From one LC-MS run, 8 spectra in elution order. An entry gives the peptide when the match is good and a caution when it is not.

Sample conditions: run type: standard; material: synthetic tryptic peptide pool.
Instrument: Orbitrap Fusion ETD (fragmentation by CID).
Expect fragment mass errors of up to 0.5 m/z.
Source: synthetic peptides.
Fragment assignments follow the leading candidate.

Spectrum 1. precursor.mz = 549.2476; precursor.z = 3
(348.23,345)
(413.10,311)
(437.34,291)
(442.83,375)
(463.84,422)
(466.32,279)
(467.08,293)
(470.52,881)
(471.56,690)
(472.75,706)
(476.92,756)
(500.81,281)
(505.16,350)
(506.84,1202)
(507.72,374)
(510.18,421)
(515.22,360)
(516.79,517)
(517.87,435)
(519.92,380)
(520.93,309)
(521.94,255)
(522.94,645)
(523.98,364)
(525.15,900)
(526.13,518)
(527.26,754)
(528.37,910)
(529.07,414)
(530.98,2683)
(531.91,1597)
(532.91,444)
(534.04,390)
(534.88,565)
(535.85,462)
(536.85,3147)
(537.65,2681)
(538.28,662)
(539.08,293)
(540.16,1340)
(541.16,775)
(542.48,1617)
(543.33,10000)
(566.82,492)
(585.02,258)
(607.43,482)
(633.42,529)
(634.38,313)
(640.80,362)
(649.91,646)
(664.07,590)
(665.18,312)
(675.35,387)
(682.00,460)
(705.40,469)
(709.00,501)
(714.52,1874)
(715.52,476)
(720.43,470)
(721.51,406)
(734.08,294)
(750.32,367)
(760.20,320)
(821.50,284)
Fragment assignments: 543.33 -> p-H2O+++ | 720.43 -> y8 | 348.23 -> y4
Shortlist:
#1 MTSHGSSHTSGVESGGK (0.99)
Mass error: +2.9 ppm | Bonds covered: 2 of 16 | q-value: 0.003 | Residues whose order the peaks leave open: M1-T9, S10-E13, S14-K17

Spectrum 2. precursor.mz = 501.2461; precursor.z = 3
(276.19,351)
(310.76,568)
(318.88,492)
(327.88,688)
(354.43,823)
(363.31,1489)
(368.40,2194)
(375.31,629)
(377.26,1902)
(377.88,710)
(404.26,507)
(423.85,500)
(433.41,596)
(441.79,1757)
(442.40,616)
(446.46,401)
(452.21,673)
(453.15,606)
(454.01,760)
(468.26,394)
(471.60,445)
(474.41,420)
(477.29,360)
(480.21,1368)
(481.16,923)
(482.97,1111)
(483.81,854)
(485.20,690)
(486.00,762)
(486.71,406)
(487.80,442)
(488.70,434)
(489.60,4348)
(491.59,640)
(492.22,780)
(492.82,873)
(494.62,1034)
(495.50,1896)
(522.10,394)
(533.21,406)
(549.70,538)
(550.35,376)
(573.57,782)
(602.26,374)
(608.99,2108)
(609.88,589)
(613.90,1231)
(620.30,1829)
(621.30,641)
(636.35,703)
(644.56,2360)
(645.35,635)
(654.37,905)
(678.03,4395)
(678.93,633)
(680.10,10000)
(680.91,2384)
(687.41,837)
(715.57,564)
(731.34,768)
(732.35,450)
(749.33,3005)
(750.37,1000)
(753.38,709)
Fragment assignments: 678.03 -> b12++ | 749.33 -> y6 | 368.40 -> b7-H2O++ | 377.26 -> b7++ | 495.50 -> p-H2O+++ | 620.30 -> y5 | 441.79 -> b8++ | 613.90 -> b11++ | 750.37 -> y6 13C | 654.37 -> b6 | 753.38 -> b7 | 621.30 -> y5 13C | 404.26 -> y3 | 533.21 -> y4 | 276.19 -> y2
Shortlist:
#1 RPQANSVESEQKE (0.99)
Mass error: -0.3 ppm | Bonds covered: 7 of 12 | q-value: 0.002 | Residues whose order the peaks leave open: R1-S6

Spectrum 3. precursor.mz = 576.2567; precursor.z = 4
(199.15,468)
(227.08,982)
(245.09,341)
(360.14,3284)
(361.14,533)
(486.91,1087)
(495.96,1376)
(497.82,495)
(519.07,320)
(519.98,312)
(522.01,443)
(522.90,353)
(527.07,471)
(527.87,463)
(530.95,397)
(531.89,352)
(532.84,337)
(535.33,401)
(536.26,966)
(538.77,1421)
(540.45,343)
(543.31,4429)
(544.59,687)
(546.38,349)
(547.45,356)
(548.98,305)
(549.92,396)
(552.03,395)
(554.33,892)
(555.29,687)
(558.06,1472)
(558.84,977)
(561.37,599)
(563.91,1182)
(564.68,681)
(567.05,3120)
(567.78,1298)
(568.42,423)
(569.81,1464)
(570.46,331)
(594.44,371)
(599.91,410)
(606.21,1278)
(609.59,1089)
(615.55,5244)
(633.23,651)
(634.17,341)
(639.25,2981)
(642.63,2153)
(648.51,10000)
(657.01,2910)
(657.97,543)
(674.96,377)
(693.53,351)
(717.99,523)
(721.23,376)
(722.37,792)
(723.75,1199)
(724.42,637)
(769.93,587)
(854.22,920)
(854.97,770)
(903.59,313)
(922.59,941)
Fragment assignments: 615.55 -> b16+++ | 360.14 -> y3 | 657.01 -> b12++ | 495.96 -> y8++ | 723.75 -> b19+++ | 922.59 -> b16++ | 854.22 -> b15++ or y15++ | 724.42 -> y6 | 361.14 -> y3 13C | 245.09 -> y2-H2O | 548.98 -> b10++
Shortlist:
#1 HSNQKPSETSTDEHQHVPED (0.99)
Mass error: +3.6 ppm | Bonds covered: 6 of 19 | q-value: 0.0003 | Residues whose order the peaks leave open: H1-S10, T11-D12, E13-H14, Q15-H16, P18-E19

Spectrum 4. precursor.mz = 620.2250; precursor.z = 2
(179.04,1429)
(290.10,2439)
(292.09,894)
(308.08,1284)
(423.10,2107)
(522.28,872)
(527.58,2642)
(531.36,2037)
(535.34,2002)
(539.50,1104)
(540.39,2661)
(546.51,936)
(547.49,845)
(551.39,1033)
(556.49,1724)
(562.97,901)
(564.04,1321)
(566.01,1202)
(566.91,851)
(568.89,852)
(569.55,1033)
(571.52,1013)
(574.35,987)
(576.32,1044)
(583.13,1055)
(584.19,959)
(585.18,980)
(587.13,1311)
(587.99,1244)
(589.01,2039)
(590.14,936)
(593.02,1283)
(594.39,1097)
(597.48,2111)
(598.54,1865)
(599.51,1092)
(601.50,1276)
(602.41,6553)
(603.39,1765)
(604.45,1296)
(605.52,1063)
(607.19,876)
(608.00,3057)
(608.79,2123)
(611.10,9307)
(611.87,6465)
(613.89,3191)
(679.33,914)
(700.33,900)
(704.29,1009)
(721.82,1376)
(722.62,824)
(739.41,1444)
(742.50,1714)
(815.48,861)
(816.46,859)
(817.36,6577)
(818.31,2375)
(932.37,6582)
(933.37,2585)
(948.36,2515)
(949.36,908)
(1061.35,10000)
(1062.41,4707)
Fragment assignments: 1061.35 -> b8 | 611.10 -> p-H2O++ | 932.37 -> b7 | 817.36 -> b6 | 1062.41 -> b8 13C | 933.37 -> b7 13C | 948.36 -> y7 | 290.10 -> y2-H2O | 818.31 -> b6 13C | 423.10 -> y3 | 179.04 -> y1 | 308.08 -> y2 | 704.29 -> b5 | 949.36 -> y7 13C | 292.09 -> b2
Shortlist:
#1 YQC(+57.02)HDIDEC(+57.02) (0.99)
Mass error: +1.8 ppm | Bonds covered: 5 of 8 | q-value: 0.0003 | Residues whose order the peaks leave open: Y1-Q2, C3-D5

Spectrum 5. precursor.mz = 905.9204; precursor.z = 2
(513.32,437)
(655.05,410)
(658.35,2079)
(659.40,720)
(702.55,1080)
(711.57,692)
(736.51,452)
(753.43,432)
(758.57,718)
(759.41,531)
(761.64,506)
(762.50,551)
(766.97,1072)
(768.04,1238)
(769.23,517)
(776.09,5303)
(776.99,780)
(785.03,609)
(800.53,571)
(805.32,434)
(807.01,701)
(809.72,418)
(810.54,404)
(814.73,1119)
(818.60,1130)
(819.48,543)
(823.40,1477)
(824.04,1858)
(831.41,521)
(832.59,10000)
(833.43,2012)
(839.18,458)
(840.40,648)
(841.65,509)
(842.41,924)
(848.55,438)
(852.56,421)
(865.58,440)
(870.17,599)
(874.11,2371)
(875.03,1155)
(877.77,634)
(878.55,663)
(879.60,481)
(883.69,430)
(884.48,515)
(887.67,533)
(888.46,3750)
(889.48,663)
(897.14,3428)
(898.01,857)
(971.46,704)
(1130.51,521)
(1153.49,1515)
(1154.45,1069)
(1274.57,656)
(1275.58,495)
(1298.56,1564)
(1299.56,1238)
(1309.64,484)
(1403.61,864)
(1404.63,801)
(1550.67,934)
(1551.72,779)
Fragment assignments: 832.59 -> b15++ | 776.09 -> b14++ or y14-H2O++ | 897.14 -> p-H2O++ | 658.35 -> b6 | 1153.49 -> y10 | 823.40 -> b15-H2O++ or y7-NH3 | 702.55 -> b13++ | 1154.45 -> y10 13C | 1550.67 -> b14 | 842.41 -> b8 | 1403.61 -> b13 | 1404.63 -> b13 13C | 659.40 -> b6 13C | 971.46 -> b9 | 1274.57 -> b12 | 840.40 -> y7 | 785.03 -> y14++ | 1275.58 -> b12 13C | 1309.64 -> y11 | 753.43 -> y6
Shortlist:
#1 LESTARPSESSEEFLE (0.99)
Mass error: -0.3 ppm | Bonds covered: 10 of 15 | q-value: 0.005 | Residues whose order the peaks leave open: L1-E2, S3-A5, P7-S8, S11-E12

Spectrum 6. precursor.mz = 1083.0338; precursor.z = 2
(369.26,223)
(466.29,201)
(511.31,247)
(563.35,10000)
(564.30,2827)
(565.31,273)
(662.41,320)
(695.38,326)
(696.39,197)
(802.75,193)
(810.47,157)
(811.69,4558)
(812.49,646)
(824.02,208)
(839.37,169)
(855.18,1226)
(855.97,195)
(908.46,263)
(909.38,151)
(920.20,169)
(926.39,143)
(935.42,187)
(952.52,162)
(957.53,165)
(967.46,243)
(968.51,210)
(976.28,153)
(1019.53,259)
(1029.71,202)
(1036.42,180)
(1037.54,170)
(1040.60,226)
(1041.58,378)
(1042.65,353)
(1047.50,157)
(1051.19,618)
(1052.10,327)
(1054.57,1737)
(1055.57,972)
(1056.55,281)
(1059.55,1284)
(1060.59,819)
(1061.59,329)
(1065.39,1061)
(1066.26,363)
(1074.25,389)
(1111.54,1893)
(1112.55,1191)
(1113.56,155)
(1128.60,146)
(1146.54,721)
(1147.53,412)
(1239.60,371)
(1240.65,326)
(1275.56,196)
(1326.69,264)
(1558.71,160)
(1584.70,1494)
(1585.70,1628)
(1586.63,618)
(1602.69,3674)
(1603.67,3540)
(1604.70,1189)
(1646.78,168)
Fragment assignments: 563.35 -> y5 | 811.69 -> y16++ | 1602.69 -> b16 | 1603.67 -> b16 13C | 564.30 -> y5 13C | 1111.54 -> y11 or b11 | 1054.57 -> y10 or b10 | 1585.70 -> b16-NH3 | 1584.70 -> b16-H2O | 855.18 -> y17++ | 1586.63 -> b16-NH3 13C | 1074.25 -> p-H2O++ | 1239.60 -> y12 | 1240.65 -> y12 13C | 662.41 -> y6 | 1326.69 -> y13 | 908.46 -> b9-H2O | 369.26 -> y3 | 466.29 -> y4 | 957.53 -> y9 | 909.38 -> b9-H2O 13C
Shortlist:
#1 C(+39.99)ALESPPTSQGPPPTVPPPPR (0.40)
#2 something else (0.60)

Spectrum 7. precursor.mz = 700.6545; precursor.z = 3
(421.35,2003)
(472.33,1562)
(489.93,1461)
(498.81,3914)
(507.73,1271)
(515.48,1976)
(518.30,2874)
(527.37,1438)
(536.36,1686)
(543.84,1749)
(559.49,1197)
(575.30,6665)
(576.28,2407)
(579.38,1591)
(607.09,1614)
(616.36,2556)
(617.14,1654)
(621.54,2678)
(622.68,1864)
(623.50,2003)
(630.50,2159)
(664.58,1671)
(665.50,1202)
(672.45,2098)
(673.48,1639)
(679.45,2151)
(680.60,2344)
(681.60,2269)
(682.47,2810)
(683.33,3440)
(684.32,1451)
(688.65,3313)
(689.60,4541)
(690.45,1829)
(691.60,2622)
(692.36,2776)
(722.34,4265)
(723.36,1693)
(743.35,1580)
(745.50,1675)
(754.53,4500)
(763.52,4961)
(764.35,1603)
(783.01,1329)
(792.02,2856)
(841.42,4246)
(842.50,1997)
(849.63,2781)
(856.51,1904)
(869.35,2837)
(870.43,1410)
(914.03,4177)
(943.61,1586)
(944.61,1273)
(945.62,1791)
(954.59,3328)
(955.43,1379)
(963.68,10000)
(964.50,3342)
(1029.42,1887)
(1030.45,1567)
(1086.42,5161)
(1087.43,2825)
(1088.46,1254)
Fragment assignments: 963.68 -> b19++ | 575.30 -> y5 | 1086.42 -> y9 | 763.52 -> b15++ | 689.60 -> b14++ | 754.53 -> b15-H2O++ | 722.34 -> y6 | 914.03 -> b18++ | 498.81 -> b11-H2O++ | 954.59 -> b19-H2O++ | 518.30 -> y4 | 792.02 -> b16++ | 869.35 -> y7 | 1087.43 -> y9 13C | 849.63 -> b17++ | 616.36 -> b13++ | 576.28 -> y5 13C | 679.45 -> y12++ | 856.51 -> b9 | 1029.42 -> y8 | 543.84 -> y9++ | 723.36 -> y6 13C | 536.36 -> b12++ | 579.38 -> y10++ | 743.35 -> b8 | 1030.45 -> y8 13C | 472.33 -> b10++ | 527.37 -> b12-H2O++ | 870.43 -> y7 13C | 783.01 -> b16-H2O++ | 507.73 -> b11++
Shortlist:
#1 HSGSSSSLLSAGC(+57.02)FFGDEVR (0.99)
Mass error: +1.8 ppm | Bonds covered: 12 of 19 | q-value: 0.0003 | Residues whose order the peaks leave open: H1-L8

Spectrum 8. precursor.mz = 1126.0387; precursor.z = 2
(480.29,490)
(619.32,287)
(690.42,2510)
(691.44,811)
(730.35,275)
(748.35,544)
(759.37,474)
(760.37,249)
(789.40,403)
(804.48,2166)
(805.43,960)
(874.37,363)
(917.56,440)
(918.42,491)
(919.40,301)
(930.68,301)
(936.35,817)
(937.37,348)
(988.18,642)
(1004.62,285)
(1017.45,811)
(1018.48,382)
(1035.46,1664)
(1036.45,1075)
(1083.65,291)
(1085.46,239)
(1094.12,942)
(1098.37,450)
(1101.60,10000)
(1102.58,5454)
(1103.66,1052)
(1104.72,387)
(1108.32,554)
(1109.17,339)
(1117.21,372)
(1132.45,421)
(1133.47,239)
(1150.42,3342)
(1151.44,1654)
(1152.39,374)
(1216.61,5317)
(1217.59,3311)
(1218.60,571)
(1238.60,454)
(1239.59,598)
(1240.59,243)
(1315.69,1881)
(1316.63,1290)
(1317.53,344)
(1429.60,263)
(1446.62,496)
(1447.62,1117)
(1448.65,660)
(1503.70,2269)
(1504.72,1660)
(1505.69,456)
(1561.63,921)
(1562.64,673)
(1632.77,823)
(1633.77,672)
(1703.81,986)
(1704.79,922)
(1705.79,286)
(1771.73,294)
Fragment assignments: 1101.60 -> y10 | 1102.58 -> y10 13C | 1216.61 -> y11 | 1150.42 -> b11 | 1217.59 -> y11 13C | 690.42 -> y6 | 1503.70 -> y14 | 804.48 -> y7 | 1315.69 -> y12 | 1035.46 -> b10 | 1504.72 -> y14 13C | 1151.44 -> b11 13C | 1316.63 -> y12 13C | 1447.62 -> b14 | 1036.45 -> b10 13C | 1703.81 -> y16 | 1704.79 -> y16 13C | 1561.63 -> b15 | 1632.77 -> y15 | 936.35 -> b9 | 691.44 -> y6 13C | 1017.45 -> b10-H2O | 1562.64 -> b15 13C | 1633.77 -> y15 13C | 1448.65 -> b14 13C | 988.18 -> y19++ | 748.35 -> b7 | 1446.62 -> y13 | 918.42 -> b9-H2O | 480.29 -> y4 | 917.56 -> y8 | 1132.45 -> b11-H2O | 1117.21 -> p-H2O++ | 937.37 -> b9 13C | 930.68 -> y18++ | 1771.73 -> b17 | 1083.65 -> y10-H2O | 619.32 -> b6 | 1004.62 -> y9 | 730.35 -> b7-H2O
Shortlist:
#1 FEN(+0.98)GVAEGMVDPSLNPISAFR (0.90)
Mass error: +0.1 ppm | Bonds covered: 14 of 20 | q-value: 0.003 | Residues whose order the peaks leave open: F1-E2, G4-V5, P16-I17, S18-R21